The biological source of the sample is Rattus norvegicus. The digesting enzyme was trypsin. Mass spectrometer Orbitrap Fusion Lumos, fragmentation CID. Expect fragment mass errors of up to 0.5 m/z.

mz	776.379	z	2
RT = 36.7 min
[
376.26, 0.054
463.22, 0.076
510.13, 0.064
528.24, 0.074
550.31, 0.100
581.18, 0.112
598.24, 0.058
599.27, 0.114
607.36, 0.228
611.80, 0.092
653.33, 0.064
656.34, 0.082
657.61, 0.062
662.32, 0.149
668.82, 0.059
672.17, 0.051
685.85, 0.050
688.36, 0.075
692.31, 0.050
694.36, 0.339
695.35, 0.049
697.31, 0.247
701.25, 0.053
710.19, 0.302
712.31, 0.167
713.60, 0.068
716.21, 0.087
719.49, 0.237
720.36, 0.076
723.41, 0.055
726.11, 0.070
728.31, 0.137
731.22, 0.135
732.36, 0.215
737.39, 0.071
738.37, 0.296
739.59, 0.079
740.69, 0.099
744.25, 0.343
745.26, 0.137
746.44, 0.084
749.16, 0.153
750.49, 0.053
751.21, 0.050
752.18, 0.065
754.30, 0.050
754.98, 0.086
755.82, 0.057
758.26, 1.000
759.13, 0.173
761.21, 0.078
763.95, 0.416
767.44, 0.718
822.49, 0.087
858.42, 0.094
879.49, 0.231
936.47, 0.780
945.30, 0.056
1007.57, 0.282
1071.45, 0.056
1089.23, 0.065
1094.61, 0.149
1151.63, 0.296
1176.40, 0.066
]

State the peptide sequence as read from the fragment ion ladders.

Neutral precursor mass: 1550.743 Da, from m/z 776.379 at charge 2+.

y-ion series, C-terminus onward, starting at 19.018 (water plus a proton):
y1 376.26: +357.24 = K(+229.16)
y2 463.22: +86.96 = S
y3 550.31: +87.09 = S
y4 607.36: +57.05 = G
y5 694.36: +87.00 = S
y6 822.49: +128.13 = Q
y7 879.49: +57.00 = G
y8 936.47: +56.98 = G
y9 1007.57: +71.10 = A
y10 1094.61: +87.04 = S
y11 1151.63: +57.02 = G
Delta mass, final y ion to intact peptide (MH+): 400.12 = residues not identified by this step

Reading the b ions from the N-terminus, with a proton (1.007) as the start:
b ion 858.42: +857.41 = residues not identified by this step
b ion 945.30: +86.88 = S
b ion 1176.40: +231.10 = perhaps A + C(+57.02) (order unknown)
From the last b ion to the whole peptide (MH+ - H2O): 357.34 = K(+229.16)

The steps fix [gap 400.12]GSAGGQSGSSK[+229.1629], where a mass stands for residues that they leave open.

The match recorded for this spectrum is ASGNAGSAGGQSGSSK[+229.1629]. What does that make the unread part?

- ASGNA: calculated 400.171, observed 400.12
Total: 1550.749 Da calculated, 1550.743 Da from the precursor.

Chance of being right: 0.99
Ion assignments: 376.26 [y1+], 463.22 [y2+], 528.24 [b7-NH3+], 550.31 [y3+], 598.24 [b8-H2O+], 599.27 [b8-NH3+], 607.36 [y4+], 611.80 [y12++], 656.34 [b9-NH3+], 668.82 [y13++], 694.36 [y5+], 695.35 [y5+ isotope], 697.31 [y14++], 712.31 [b10-H2O+], 767.44 [precursor-H2O++], 822.49 [y6+], 858.42 [b11+], 879.49 [y7+], 936.47 [y8+], 945.30 [b12+], 1007.57 [y9+], 1071.45 [b14-H2O+], 1094.61 [y10+], 1151.63 [y11+], 1176.40 [b15+]